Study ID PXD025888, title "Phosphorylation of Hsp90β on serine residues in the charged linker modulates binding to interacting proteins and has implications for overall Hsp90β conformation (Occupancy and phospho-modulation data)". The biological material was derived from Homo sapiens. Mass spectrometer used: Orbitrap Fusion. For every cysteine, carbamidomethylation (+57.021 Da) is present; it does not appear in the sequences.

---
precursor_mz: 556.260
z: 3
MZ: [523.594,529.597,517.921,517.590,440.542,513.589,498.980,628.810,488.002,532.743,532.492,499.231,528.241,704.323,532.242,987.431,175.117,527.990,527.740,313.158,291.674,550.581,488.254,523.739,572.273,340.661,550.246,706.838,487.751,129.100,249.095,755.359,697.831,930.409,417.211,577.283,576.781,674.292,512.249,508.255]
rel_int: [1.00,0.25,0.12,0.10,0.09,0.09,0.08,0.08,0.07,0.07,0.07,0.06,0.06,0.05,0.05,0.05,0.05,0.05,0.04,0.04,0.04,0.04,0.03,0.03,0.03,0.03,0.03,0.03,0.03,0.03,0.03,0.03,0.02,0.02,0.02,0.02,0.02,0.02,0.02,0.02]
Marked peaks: 175.117: y1 | 291.674: b5-H3PO4 2+ | 313.158: b3-H3PO4 | 340.661: b5 2+ | 417.211: y3 | 523.594: p-H3PO4 3+ | 528.241: y4-H2O | 550.246: p-H2O 3+ | 550.581: p-NH3 3+ | 572.273: y10 2+ | 576.781: b11-H3PO4 2+ | 577.283: b11-H3PO4 2+ M+1 | 628.810: y11 2+ | 697.831: b13-H3PO4 2+ | 704.323: y6 | 706.838: y13-H3PO4 2+ | 930.409: y8 | 987.431: y9
Best hit: RSS[+79.9663]IRGPEGTEQNR
Confidence: 65%
Lower-ranked matches: RS[+79.9663]SIRGPEGTEQNR, probability 35%
These differ only in where the modification sits.
Source protein: Rho GTPase-activating protein 9 (ARHGAP9, Q9BRR9); Position in protein: 498-511; Protein's organism: Homo sapiens; Neutral mass: 1665.758 Da